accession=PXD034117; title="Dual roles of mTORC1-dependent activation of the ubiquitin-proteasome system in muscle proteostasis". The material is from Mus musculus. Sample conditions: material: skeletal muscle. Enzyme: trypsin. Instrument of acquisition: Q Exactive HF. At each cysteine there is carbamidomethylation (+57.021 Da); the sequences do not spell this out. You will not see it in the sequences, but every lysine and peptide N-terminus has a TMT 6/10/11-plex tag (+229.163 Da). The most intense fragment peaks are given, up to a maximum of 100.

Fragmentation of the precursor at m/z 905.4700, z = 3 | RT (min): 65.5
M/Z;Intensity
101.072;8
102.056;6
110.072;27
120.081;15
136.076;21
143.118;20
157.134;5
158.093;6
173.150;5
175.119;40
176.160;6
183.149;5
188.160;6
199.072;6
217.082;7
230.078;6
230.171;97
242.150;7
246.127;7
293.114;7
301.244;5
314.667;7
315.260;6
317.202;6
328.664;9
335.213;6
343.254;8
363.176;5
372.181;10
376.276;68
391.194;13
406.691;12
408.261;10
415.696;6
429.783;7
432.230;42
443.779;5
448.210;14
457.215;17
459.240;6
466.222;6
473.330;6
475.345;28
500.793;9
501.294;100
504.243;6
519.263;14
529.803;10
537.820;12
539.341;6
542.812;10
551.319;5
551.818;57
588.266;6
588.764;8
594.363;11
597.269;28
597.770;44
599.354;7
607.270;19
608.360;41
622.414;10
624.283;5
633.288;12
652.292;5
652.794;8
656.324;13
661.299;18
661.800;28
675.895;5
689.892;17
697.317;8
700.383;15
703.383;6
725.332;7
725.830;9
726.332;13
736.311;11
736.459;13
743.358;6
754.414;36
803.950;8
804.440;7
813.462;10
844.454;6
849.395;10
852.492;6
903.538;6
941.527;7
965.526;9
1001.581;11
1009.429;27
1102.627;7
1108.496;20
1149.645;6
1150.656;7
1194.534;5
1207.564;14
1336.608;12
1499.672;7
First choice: KNNADTLYEVVCLESESER
Chance of being right: 90%
Lower-ranked matches: none close
Molecular formula: C109[13C]8H190N28[15N]2O41S
Theoretical neutral mass: 2713.3635 Da
Cleavages seen: 14 of 18
Protein: Rab GTPase-activating protein 1 (Rabgap1, A2AWA9)
Measured neutral mass: 2713.388 Da
Residues whose order the peaks leave open: K1-N3, S15-E16, S17-E18
Annotated peaks: immonium E (102.056) | immonium Y (136.076) | y1-NH3 (158.093) | y1 (175.119) | cleaved tag (230.171) | y3 (391.194) | b3^2 (408.261) | b4^2 (443.779) | b5^2 (501.294) | b6-H2O^2 (542.812) | b6^2 (551.818) | b7-H2O^2 (599.354) | y5 (607.270) | b7^2 (608.360) | b8^2 (689.892) | y6 (736.311) | b9^2 (754.414) | b10^2 (803.950) | y7 (849.395) | b5 (1001.581) | y8 (1009.429) | b6 (1102.627) | y9 (1108.496) | y10 (1207.564) | y11 (1336.608) | y12 (1499.672)